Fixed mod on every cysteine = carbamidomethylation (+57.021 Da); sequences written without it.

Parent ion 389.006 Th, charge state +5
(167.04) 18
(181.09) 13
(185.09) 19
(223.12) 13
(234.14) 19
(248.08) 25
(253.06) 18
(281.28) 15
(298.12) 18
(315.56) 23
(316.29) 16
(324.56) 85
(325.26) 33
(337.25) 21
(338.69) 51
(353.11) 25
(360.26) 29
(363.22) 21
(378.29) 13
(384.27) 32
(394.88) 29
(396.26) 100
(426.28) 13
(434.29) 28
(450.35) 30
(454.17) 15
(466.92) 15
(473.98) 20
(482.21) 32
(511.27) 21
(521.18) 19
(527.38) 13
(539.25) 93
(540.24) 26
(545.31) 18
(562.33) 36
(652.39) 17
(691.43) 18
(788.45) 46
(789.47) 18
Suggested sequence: R[Label:13C(6)15N(4)]GEEGHDPK[Label:13C(6)15N(2)]EPEQLR[Label:13C(6)15N(4)]K[Label:13C(6)15N(2)]
How sure: 99%
Modified residues: a heavy SILAC label on R1, a heavy SILAC label on K9, a heavy SILAC label on R15 and a heavy SILAC label on K16
Molecular formula: C55[13C]24H129N15[15N]12O28
Intensity explained: 59%
Cleavages seen: 10 of 15
Protein match: Heterogeneous nuclear ribonucleoprotein A3 (HNRNPA3, P51991)
Taxon: Homo sapiens
Neutral mass: 1939.994 Da
Order taken from the database: R1-E3, K9-E10, L14-K16
Peak labels: 325.26: a3, 338.69: b6++, 353.11: b3, 384.27: y9+++, 394.88: y6++, 396.26: b7++, 434.29: y3, 454.17: a4, 482.21: b4, 511.27: a5, 521.18: b5-H2O, 527.38: y8++, 539.25: b5, 540.24: b5 13C, 545.31: y4-NH3, 562.33: y4, 691.43: y5, 788.45: y6, 789.47: y6 13C

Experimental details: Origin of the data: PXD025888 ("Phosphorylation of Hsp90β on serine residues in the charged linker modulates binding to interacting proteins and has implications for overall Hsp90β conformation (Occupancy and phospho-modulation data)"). Sample from Homo sapiens. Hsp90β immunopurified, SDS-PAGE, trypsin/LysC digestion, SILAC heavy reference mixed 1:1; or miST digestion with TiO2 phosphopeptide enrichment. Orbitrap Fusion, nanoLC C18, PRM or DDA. Source instrument: Orbitrap Fusion. Low-resolution MS/MS; allow 0.5 m/z on fragment masses.